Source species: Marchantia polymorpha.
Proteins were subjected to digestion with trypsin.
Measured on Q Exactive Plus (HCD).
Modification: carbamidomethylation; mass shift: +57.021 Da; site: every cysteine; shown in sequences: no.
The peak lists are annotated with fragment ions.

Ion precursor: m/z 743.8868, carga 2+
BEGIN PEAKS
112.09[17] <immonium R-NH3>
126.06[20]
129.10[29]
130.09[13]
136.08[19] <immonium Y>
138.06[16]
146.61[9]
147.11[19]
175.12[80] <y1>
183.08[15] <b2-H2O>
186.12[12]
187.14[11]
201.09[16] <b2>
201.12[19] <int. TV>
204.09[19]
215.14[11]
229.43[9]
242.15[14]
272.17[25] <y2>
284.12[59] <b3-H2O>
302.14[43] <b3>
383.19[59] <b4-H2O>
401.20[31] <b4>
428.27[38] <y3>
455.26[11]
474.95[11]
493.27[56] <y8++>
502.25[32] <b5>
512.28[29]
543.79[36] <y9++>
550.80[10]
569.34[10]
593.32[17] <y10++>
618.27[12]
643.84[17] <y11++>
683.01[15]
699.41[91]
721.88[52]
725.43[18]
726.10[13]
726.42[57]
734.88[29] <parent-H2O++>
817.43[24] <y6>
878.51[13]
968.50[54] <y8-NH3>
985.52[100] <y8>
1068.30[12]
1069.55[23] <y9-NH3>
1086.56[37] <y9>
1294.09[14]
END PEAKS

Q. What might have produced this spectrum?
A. {"[+42.0106]-SATVTPAPYERPR": 0.99}

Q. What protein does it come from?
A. Rho-GAP domain-containing protein (MARPO_0008s0253, A0A2R6XN26), residues 2 to 14 (not unique: other genes encoding it, 1).